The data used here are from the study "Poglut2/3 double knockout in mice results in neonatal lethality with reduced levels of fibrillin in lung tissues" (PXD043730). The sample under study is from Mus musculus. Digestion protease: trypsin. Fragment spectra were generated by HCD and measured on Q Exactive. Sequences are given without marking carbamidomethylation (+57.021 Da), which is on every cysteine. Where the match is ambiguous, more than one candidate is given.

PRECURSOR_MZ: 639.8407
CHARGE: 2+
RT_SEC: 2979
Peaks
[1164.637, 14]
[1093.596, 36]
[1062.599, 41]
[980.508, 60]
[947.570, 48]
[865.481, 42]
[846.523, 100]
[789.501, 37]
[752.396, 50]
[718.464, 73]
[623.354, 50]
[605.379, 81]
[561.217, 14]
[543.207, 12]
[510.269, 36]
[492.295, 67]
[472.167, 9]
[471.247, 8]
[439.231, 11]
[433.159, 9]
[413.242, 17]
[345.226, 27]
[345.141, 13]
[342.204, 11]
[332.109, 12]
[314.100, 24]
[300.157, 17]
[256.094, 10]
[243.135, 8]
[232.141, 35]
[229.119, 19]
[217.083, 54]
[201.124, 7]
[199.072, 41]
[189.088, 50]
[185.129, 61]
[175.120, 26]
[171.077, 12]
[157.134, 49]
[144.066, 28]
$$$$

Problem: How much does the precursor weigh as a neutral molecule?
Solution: The m/z less the proton mass (1.00728), all multiplied by 2, is 1277.667 Da.

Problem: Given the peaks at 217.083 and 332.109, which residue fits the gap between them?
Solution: The gap equals 115.026 and corresponds to aspartate (D), which has a residue mass of 115.027.

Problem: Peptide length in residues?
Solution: Length: 12 residues.

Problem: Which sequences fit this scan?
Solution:
* DTDTGALLFIGR - secure, 99%

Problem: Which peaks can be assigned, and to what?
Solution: 175.120 = y1 +R, 232.141 = y2 +G, 345.226 = y3 +I, 492.295 = y4 +F, 605.379 = y5 +L, 718.464 = y6 +L, 789.501 = y7 +A, 846.523 = y8 +G, 947.570 = y9 +T, 1062.599 = y10 +D, 217.083 = b2 +DT, 332.109 = b3 +D, 433.159 = b4 +T, 561.217 = b6 +GA, 199.072 = b2-H2O, 314.100 = b3-H2O, 472.167 = b5-H2O, 543.207 = b6-H2O, 189.088 = a2, 345.141 = internal DTGA
Probably mixed in: LALDIEIATYR [z=2] - 185.129 = b2, 413.242 = b4, 439.231 = y3, 510.269 = y4, 623.354 = y5, 752.396 = y6, 865.481 = y7, 980.508 = y8, 1093.596 = y9, 1164.637 = y10